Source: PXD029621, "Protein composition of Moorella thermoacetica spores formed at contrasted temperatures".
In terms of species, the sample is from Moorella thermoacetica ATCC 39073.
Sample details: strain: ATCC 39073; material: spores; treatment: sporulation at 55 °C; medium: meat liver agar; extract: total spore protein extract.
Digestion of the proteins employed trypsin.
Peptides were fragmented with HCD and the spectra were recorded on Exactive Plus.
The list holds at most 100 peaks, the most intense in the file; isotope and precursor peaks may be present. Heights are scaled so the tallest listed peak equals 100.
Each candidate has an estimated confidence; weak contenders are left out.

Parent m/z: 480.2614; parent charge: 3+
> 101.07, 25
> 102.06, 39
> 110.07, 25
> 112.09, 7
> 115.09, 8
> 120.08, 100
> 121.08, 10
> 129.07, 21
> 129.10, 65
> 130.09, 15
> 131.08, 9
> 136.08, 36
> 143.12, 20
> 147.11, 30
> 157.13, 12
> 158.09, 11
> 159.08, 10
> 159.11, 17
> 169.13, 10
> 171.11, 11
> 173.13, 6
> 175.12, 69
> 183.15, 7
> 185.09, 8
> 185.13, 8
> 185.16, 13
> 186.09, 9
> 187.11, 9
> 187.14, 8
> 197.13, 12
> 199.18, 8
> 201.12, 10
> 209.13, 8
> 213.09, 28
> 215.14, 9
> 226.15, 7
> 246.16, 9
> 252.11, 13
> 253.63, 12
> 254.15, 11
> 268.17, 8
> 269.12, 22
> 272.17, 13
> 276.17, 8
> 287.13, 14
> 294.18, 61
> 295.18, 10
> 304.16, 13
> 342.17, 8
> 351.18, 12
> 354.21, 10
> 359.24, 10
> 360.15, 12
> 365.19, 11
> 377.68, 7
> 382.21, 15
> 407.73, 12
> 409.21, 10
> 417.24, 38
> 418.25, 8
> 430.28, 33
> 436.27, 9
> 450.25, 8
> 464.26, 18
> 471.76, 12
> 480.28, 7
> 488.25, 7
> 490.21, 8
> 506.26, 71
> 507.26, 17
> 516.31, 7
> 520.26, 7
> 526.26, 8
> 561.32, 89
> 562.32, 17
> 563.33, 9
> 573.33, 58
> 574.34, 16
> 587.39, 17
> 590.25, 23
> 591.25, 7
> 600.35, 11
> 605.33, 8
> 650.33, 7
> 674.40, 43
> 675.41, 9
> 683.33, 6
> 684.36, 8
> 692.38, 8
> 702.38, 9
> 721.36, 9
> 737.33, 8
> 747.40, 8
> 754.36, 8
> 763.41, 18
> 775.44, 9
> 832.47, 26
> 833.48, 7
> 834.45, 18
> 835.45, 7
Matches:
1. LGGHVVEAAVPDFK	confident, 99%
Modifications: none | Monoisotopic mass: 1437.7616 Da | Precursor mass error: +0.5 ppm | Explained intensity: 39% | Backbone bonds with an ion: 11 of 13 | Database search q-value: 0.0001 | Measured neutral mass: 1437.762 Da | Order not shown by the fragments: L1-G2, G3-H4
What each peak is:
y1+ +K: 147.11
y2+ +F: 294.18
y3+ +D: 409.21
y4+ +P: 506.26
y4++: 253.63
y5+ +V: 605.33
y7+ +AA: 747.40
b2+ +LG: 171.11
b4+ +GH: 365.19
b5+ +V: 464.26
b6+ +V: 563.33
b7+ +E: 692.38
b8+ +A: 763.41
b8++: 382.21
b9+ +A: 834.45
y1-H2O+: 129.10
y1-NH3+: 130.09
y2-H2O+: 276.17
y4-H2O+: 488.25
a2+: 143.12
a5+: 436.27
internal GGH: 252.11
internal GGHV: 351.18
internal PDF: 360.15
immonium E: 102.06
immonium H: 110.07
immonium F: 120.08
immonium F isotope: 121.08
y2+ isotope: 295.18
y4+ isotope: 507.26
b9+ isotope: 835.45